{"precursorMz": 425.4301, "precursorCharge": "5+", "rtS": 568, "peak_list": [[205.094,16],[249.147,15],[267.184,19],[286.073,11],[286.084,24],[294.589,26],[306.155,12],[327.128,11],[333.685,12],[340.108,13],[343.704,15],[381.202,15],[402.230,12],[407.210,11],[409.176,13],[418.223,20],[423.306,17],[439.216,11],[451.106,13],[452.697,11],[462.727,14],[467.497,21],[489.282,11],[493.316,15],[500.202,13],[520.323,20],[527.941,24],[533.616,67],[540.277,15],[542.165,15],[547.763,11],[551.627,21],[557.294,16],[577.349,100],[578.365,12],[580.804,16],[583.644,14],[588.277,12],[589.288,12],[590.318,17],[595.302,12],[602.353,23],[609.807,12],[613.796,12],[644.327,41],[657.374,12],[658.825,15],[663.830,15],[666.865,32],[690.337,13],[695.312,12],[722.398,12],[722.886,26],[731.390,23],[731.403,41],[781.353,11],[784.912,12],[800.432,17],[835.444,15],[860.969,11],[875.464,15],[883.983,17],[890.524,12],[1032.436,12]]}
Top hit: MKPPAHEESRAPSKGFVVR (probable, 90%)
Elemental formula: C93H151N29O26S
Precursor error: +1.7 ppm
Bond coverage: 8 of 18
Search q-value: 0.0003
Source protein: Vigilin (Hdlbp, Q8VDJ3)
Location: 1211-1229
Residues the ladder does not order: M1-P3, S9-K14, F16-R19
Annotation:
m/z 520.323: y4
m/z 577.349: y5
m/z 602.353: y11^2
m/z 666.865: y12^2
m/z 731.390: y13^2
m/z 533.616: y14^3
m/z 835.444: y15^2
m/z 557.294: y15^3
m/z 883.983: y16^2
m/z 722.398: y13-H2O^2
m/z 722.886: y13-NH3^2
m/z 875.464: y16-NH3^2
m/z 644.327: b6-H2O
m/z 306.155: internal-PAH

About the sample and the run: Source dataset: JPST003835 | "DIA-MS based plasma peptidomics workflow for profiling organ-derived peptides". The biological source of the sample is Mus musculus. Sample conditions: material: pancreas; extract: endogenous peptide extract. Which protease was used? None; the peptides were measured undigested. The spectra were recorded on timsTOF HT.